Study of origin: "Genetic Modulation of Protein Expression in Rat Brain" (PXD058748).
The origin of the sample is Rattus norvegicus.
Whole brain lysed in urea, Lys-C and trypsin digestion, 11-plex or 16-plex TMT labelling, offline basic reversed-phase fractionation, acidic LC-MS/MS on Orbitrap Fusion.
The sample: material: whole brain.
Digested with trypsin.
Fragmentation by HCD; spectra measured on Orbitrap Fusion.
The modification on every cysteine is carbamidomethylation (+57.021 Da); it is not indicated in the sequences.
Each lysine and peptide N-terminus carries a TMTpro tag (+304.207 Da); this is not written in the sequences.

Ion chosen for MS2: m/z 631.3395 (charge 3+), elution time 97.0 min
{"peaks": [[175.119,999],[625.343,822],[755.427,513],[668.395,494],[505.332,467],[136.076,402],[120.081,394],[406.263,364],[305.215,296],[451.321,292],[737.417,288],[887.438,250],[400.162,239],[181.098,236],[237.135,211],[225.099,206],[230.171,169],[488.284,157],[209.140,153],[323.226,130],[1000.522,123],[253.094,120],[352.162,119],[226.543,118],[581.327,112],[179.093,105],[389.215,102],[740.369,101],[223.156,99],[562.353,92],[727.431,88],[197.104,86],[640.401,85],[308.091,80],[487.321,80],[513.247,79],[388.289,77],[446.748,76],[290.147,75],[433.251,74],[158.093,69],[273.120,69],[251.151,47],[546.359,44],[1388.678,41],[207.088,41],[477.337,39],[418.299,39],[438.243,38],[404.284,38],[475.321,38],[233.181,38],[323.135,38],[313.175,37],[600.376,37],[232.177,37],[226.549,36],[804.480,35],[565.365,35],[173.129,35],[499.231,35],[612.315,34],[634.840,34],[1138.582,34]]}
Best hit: TVYSHLFDHVVDR
Confidence in the match: 0.99
Mods: only the fixed ones | Calculated mass: 1890.9913 Da | Precursor mass error: +2.8 ppm | Cleavages seen: 12 of 12 | Precursor neutral mass: 1890.997 Da
Peaks accounted for: 175.12 (y1+) | 290.15 (y2+) | 389.22 (y3+) | 488.28 (y4+) | 625.34 (y5+) | 313.18 (y5++) | 740.37 (y6+) | 887.44 (y7+) | 1000.52 (y8+) | 406.26 (b1+) | 505.33 (b2+) | 668.40 (b3+) | 755.43 (b4+) | 446.75 (b5++) | 158.09 (y1-NH3+) | 273.12 (y2-NH3+) | 487.32 (b2-H2O+) | 737.42 (b4-H2O+) | 477.34 (a2+) | 640.40 (a3+) | 727.43 (a4+) | 197.10 (internal SH-CO) | 207.09 (internal SH-H2O) | 209.14 (internal HV-CO) | 223.16 (internal HL-CO) | 225.10 (internal SH) | 237.14 (internal HV) | 251.15 (internal HL) | 253.09 (internal DH) | 352.16 (internal DHV) | 400.16 (internal FDH) | 499.23 (internal FDHV) | 513.25 (internal HLFD) | 120.08 (imm F) | 136.08 (imm Y) | 305.22 (cleaved tag)